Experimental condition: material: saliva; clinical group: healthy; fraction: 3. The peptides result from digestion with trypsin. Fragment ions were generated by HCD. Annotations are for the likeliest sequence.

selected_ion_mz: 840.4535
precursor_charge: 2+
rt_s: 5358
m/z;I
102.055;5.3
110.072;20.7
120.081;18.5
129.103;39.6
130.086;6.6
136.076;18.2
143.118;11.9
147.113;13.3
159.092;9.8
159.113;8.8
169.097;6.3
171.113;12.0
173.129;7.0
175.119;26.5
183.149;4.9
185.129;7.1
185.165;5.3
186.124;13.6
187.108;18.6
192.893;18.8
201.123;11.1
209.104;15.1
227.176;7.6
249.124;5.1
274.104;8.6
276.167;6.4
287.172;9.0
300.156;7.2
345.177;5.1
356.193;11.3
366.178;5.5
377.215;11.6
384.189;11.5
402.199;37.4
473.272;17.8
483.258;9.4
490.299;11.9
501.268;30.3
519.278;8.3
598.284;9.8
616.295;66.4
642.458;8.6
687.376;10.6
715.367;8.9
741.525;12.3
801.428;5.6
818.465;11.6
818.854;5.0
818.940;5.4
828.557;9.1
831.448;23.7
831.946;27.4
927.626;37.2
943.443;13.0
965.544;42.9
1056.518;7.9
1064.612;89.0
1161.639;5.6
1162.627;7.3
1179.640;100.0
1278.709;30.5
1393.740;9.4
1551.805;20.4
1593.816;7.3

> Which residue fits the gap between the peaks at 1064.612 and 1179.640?
The step is 115.028; asparagine (N) with deamidation has residue mass 115.027 and matches it.

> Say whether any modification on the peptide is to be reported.
Yes; deamidation on N6.

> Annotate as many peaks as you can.
* 175.12 = y1
* 276.17 = y2
* 377.22 = y3
* 490.30 = y4
* 965.54 = y8
* 1064.61 = y9
* 1179.64 = y10
* 1278.71 = y11
* 1393.74 = y12
* 1551.81 = y14
* 186.12 = b2
* 287.17 = b3
* 402.20 = b4
* 501.27 = b5
* 616.30 = b6
* 715.37 = b7
* 473.27 = y4-NH3
* 1161.64 = y10-H2O
* 169.10 = b2-NH3
* 384.19 = b4-H2O
* 483.26 = b5-H2O
* 598.28 = b6-H2O
* 831.45 = p-H2O^2+
* 831.95 = p-NH3^2+
* 227.18 = internal IL
* 274.10 = internal GTD
* 120.08 = imm(F)

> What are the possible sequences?
KGTDVN[Deamidated]VFNTILTTR, probability 0.99